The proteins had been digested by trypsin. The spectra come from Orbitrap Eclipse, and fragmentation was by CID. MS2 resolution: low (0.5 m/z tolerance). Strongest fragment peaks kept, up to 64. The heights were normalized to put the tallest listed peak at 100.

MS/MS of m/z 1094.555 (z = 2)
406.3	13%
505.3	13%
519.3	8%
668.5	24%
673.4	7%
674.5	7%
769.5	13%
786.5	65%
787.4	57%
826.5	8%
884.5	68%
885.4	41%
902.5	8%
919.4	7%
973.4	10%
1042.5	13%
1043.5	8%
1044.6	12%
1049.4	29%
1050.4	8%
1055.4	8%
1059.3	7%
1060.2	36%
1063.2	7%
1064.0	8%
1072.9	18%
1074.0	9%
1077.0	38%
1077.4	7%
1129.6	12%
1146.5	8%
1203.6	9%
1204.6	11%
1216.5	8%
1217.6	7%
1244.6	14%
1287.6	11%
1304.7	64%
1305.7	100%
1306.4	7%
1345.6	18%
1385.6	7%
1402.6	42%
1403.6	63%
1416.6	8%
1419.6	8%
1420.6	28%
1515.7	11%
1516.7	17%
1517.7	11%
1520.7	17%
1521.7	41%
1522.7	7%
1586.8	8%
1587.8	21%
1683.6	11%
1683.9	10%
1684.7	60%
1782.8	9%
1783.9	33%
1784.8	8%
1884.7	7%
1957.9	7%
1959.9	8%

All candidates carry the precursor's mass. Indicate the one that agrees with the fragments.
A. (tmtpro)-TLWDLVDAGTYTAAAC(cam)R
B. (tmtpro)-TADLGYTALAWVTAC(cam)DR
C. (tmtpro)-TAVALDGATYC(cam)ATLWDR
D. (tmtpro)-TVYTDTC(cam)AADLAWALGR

Answer: D
Matched b and y ions: 3 for A, 2 for B, 2 for C and 19 for D.

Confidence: 99%
Assigned peaks: 406.3 = b1 | 505.3 = b2 | 668.5 = b3 | 673.4 = y6 | 769.5 = b4 | 786.5 = y7 | 884.5 = b5 | 885.4 = b5+i | 1203.6 = y11 | 1216.5 = b8 | 1217.6 = b8+i | 1287.6 = b9 | 1304.7 = y12 | 1385.6 = b10-NH3 | 1402.6 = b10 | 1419.6 = y13 | 1515.7 = b11 | 1520.7 = y14 | 1586.8 = b12 | 1683.9 = y15 | 1782.8 = y16